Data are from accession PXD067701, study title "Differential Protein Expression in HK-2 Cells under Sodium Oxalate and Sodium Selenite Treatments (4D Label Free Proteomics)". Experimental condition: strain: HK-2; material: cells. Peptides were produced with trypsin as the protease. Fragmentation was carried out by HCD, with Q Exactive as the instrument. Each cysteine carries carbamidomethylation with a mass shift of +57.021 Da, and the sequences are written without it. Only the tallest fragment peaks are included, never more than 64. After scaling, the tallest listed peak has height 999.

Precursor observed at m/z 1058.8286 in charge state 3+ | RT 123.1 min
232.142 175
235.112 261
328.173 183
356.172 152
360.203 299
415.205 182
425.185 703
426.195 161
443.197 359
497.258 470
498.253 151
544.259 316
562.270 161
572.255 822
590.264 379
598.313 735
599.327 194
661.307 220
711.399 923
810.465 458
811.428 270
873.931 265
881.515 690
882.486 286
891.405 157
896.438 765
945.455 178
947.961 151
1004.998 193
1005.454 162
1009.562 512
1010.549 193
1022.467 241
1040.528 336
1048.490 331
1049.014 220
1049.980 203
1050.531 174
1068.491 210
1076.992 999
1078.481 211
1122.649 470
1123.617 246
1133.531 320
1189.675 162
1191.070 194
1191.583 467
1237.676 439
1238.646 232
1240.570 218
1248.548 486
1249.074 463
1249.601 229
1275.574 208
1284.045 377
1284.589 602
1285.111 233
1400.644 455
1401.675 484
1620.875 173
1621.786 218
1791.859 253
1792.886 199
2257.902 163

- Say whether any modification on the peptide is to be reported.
  No, nothing to report.

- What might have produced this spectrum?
  - EPFSFADDIGSNNCGYYDLQAVLTHQGR: almost certain

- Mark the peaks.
  y2 +GR: 232.142
y3 +Q: 360.203
y4 +H: 497.258
y5 +T: 598.313
y6 +L: 711.399
y7 +V: 810.465
y8 +A: 881.515
y9 +Q: 1009.562
y10 +L: 1122.649
y11 +D: 1237.676
y16++: 947.961
y18++ +SN: 1048.490
y19++ +G: 1076.992
y20++ +I: 1133.531
y21++ +D: 1191.070
y22++ +D: 1248.548
b9: 1022.467
y19-NH3++: 1068.491
y23-NH3++: 1275.574
b4-H2O: 443.197
b5-H2O: 590.264
b6-H2O: 661.307